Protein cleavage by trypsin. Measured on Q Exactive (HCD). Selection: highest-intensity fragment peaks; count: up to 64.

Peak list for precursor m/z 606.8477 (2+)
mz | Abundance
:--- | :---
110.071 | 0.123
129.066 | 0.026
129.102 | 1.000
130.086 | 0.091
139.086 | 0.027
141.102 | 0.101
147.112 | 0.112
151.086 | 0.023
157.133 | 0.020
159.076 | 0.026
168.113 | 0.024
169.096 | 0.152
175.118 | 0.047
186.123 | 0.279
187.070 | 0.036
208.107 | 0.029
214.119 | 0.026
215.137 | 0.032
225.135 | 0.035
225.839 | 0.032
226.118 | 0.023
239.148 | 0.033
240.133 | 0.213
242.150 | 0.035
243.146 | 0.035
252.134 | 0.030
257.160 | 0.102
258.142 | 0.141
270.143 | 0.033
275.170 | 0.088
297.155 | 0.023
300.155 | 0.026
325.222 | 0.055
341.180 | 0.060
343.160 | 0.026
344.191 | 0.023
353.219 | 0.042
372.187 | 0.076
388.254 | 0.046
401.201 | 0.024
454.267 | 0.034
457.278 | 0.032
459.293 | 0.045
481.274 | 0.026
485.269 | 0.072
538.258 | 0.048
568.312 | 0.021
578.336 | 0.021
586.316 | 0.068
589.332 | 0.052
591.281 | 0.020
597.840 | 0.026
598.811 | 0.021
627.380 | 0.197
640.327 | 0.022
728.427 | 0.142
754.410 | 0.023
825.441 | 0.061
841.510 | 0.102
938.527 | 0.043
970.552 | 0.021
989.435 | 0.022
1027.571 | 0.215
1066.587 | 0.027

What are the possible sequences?
GKGEITPAAIQK, 0.99

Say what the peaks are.
147.11 (y1); 275.17 (y2); 388.25 (y3); 459.29 (y4); 627.38 (y6); 728.43 (y7); 841.51 (y8); 970.55 (y9); 1027.57 (y10); 578.34 (y11^2); 186.12 (b2); 243.15 (b3); 372.19 (b4); 485.27 (b5); 586.32 (b6); 754.41 (b8); 825.44 (b9); 938.53 (b10); 1066.59 (b11); 129.10 (y1-18); 130.09 (y1-17); 257.16 (y2-18); 258.14 (y2-17); 168.11 (b2-18); 169.10 (b2-17); 225.14 (b3-18); 226.12 (b3-17); 568.31 (b6-18); 344.19 (a4); 457.28 (a5); 597.84 (precursor-18^2); 159.08 (int(GE-28)); 187.07 (int(GE)); 215.14 (int(IT)); 240.13 (int(PAA)); 242.15 (int(IQ)); 252.13 (int(TPA-18)); 270.14 (int(TPA)); 300.16 (int(GEI)); 341.18 (int(TPAA)); 353.22 (int(PAAI)); 401.20 (int(GEIT)); 481.27 (int(PAAIQ))

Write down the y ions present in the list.
y1, y2, y3, y4, y6, y7, y8, y9, y10 and y11.